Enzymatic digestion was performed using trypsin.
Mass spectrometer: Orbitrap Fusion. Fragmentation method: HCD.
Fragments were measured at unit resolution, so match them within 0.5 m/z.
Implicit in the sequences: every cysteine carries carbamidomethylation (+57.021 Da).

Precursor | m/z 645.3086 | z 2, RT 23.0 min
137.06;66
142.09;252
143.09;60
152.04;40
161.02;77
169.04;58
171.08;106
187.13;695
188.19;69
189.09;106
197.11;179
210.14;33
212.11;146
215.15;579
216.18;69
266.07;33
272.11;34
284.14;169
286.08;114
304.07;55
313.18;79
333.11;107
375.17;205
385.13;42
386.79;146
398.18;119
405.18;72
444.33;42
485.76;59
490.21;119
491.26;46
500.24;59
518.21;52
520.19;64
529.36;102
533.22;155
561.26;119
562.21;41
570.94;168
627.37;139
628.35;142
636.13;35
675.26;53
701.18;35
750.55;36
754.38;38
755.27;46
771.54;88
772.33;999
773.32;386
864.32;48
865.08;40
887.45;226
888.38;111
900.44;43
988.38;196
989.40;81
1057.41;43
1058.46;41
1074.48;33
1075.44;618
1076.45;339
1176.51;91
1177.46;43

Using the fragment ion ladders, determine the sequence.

The precursor, m/z 645.3086 with charge state 2+, has neutral mass 1288.603 Da.

y series, read from the C-terminus, beginning at water plus a proton (19.018):
y? 212.11: +193.09 = a gap that this step does not resolve
y? 375.17: +163.06 = Y
y? 490.21: +115.04 = D
y? 561.26: +71.05 = A
y? 675.26: +114.00 = N
y? 772.33: +97.07 = P
y? 887.45: +115.12 = D
y? 988.38: +100.93 = T
y? 1075.44: +87.06 = S
y? 1176.51: +101.07 = T
Step from the last y ion to MH+: 113.10 = L/I

The b series is read from the N-terminus and starts from a proton (1.007):
b2 215.15: +214.14 = maybe D + V, or L/I + T; order not shown
b? 518.21: +303.06 = maybe F + R, or M(+15.99) + R; order not shown

These steps get as far as LTSTDPNADY<193.09>, leaving the gaps open. Mass does not tell L from I, so L stands for either.

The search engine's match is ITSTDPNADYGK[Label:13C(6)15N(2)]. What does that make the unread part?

Gap 193.09 -> GK[Label:13C(6)15N(2)] (193.131)
Peptide mass: 1288.603 Da (calculated).

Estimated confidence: secure
Fragment matches:
y1-H2O 137.06
a2 187.13
b2-H2O 197.11
y2 212.11
b2 215.15
b3-H2O 284.14
y3 375.17
b4-H2O 385.13
y7^2+ 386.79
y8^2+ 444.33
y4 490.21
y4 isotope 491.26
b5-H2O 500.24
b5 518.21
y10-H2O^2+ 529.36
y5 561.26
y5 isotope 562.21
y6 675.26
y7-H2O 754.38
y7-NH3 755.27
y7 772.33
y7 isotope 773.32
y8 887.45
y8 isotope 888.38
y9 988.38
y9 isotope 989.40
y10-H2O 1057.41
y10 1075.44
y10 isotope 1076.45
y11 1176.51
y11 isotope 1177.46